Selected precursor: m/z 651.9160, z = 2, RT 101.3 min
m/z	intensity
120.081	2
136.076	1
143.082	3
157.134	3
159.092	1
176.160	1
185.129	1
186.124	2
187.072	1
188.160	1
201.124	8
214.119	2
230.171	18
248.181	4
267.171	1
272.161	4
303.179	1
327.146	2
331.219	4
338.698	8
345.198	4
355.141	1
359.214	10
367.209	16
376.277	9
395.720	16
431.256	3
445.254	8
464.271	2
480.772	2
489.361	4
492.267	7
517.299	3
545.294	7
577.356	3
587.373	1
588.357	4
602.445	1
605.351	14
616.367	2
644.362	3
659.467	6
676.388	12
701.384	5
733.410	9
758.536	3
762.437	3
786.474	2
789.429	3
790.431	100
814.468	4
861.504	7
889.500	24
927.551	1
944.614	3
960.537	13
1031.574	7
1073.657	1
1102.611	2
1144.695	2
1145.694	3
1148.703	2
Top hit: [+229.1629]-EWVGLLK[+229.1629]
Confidence: high
Modified residues: a TMT 6/10/11-plex tag on the N-terminus and a TMT 6/10/11-plex tag on K7; Calculated mass: 1301.8113 Da; Error: +4.7 ppm; Explained intensity: 21%; Cleavages seen: 6 of 6; Protein match: Extracellular sulfatase Sulf-2 (Sulf2, Q8CFG0); Location: 159-165; Protein's organism: Mus musculus; Measured neutral mass: 1301.817 Da; Residues whose order the peaks leave open: none
Assignments:
  159.09 immonium W
  230.17 whole tag
  331.22 a1
  359.21 b1
  376.28 y1
  489.36 y2
  517.30 a2
  545.29 b2
  602.45 y3
  616.37 a3
  644.36 b3
  659.47 y4
  701.38 b4
  758.54 y5
  786.47 a5
  814.47 b5
  927.55 b6
  944.61 y6

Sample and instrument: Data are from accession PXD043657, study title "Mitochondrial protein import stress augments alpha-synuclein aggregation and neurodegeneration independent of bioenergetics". The material is from Mus musculus. Recorded for this sample: material: spinal cord, Triton X-100 insoluble fraction; extract: 0.5% Triton X-100 insoluble fraction. Protein digestion was performed with trypsin. Instrument: Orbitrap Fusion Lumos.